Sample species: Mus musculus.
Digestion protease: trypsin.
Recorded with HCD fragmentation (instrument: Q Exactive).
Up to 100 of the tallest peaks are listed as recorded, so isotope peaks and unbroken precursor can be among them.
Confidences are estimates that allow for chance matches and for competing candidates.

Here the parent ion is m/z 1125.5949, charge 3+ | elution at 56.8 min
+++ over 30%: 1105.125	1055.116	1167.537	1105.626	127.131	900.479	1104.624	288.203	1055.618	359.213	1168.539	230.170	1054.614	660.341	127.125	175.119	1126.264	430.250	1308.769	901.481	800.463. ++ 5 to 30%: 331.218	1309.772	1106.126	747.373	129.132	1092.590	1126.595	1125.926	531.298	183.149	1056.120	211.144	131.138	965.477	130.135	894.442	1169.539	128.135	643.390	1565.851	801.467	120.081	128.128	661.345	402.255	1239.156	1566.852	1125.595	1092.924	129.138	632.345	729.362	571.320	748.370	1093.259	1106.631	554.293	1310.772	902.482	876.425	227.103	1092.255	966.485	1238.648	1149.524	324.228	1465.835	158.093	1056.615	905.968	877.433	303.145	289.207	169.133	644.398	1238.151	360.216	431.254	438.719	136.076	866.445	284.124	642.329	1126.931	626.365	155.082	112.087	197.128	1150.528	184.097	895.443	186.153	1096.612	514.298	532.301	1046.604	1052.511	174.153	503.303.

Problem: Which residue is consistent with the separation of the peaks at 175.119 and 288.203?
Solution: The distance between the peaks is 113.084, which fits the residue mass of leucine or isoleucine (L/I), 113.084.

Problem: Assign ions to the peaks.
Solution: y1 +R at 175.12 | y2 +I at 288.20 | y4 +PE at 514.30 | y5 +G at 571.32 | y7 +TK(+100.02) at 900.48 | y14 at 1565.85 | y19++ at 1104.62 | b1 +(+229.16)-E at 359.21 | b2 +A at 430.25 | b3 +T at 531.30 | b4 +E at 660.34 | b5 +S at 747.37 | b6 +F at 894.44 | b7 +A at 965.48 | b8 +S at 1052.51 | b9 +D at 1167.54 | b21++ at 1238.15 | y1-NH3 at 158.09 | y5-NH3 at 554.29 | b4-H2O at 642.33 | b5-H2O at 729.36 | b6-H2O at 876.43 | b9-H2O at 1149.52 | a1 at 331.22 | a2 at 402.26 | a3 at 503.30 | a4 at 632.35 | a6 at 866.45 | parent+++ at 1125.60 | internal GP at 155.08 | internal PV-CO at 169.13 | internal PI-CO at 183.15 | internal PV at 197.13 | internal PI at 211.14 | internal PE at 227.10 | internal GPE at 284.12 | internal PIL at 324.23 | internal PILYR at 643.39 | Imm-R-NH3 at 112.09 | Imm-F at 120.08 | Imm-Y at 136.08 | tag ion at 230.17 | tag reporter at 127.13 | tag reporter at 127.13 | tag reporter at 128.13 | tag reporter at 128.14 | tag reporter at 129.13 | tag reporter at 129.14 | tag reporter at 130.14 | tag reporter at 131.14 | y2 isotope at 289.21 | b1 isotope at 360.22 | b2 isotope at 431.25 | b3 isotope at 532.30 | internal PILYR isotope at 644.40 | b4 isotope at 661.35 | b5 isotope at 748.37 | b6-H2O isotope at 877.43 | b6 isotope at 895.44 | y7 isotope at 901.48 | y7 2nd isotope at 902.48 | b7 isotope at 966.49 | y19++ isotope at 1105.13 | y19++ 2nd isotope at 1105.63 | y19++ 3rd isotope at 1106.13 | parent+++ isotope at 1125.93 | parent+++ 2nd isotope at 1126.26 | parent+++ 3rd isotope at 1126.60 | b9-H2O isotope at 1150.53 | b9 isotope at 1168.54 | b9 2nd isotope at 1169.54 | b21++ isotope at 1238.65 | b21++ 2nd isotope at 1239.16 | y14 isotope at 1566.85

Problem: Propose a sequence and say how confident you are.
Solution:
1. (+229.16)-EATESFASDPILYRPVAVALDTK(+100.02)GPEIR (fairly high)

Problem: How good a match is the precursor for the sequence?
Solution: We calculate m/z 1125.5942, so the error is +0.6 ppm.